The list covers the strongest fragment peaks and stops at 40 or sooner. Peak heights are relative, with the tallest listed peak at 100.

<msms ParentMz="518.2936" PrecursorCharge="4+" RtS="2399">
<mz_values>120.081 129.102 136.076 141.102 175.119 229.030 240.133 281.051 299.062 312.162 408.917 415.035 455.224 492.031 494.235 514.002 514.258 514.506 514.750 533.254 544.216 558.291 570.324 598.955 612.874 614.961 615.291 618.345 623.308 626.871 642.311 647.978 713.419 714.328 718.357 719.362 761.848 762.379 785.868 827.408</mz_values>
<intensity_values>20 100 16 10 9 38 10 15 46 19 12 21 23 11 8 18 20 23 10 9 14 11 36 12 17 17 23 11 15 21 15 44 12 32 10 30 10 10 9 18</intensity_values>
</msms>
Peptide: KQIKELRDQIVSVQEEK (probable)
Modified residues: none; Theoretical neutral mass: 2069.1481 Da; Mass error: -1.3 ppm; Cleavages seen: 4 of 16; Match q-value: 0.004; From protein: Shootin-1 (SHTN1, A0MZ66); Location: 142-158; Taxon: Homo sapiens; Precursor neutral mass: 2069.145 Da; Residues the ladder does not order: K1-Q9, S12-V13, Q14-K17
Fragment ions: 533.254 [y4], 719.362 [y6 +SV], 570.324 [b9++], 626.871 [b10++ +I], 129.102 [y1-H2O], 615.291 [y5-NH3], 240.133 [b2-NH3], 120.081 [b2-H2O++]

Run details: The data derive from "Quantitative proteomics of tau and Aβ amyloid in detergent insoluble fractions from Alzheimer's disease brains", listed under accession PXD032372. Sample: Homo sapiens. Digestion of the proteins employed Lys-N. Peptides were fragmented with HCD and the spectra were recorded on Orbitrap Eclipse.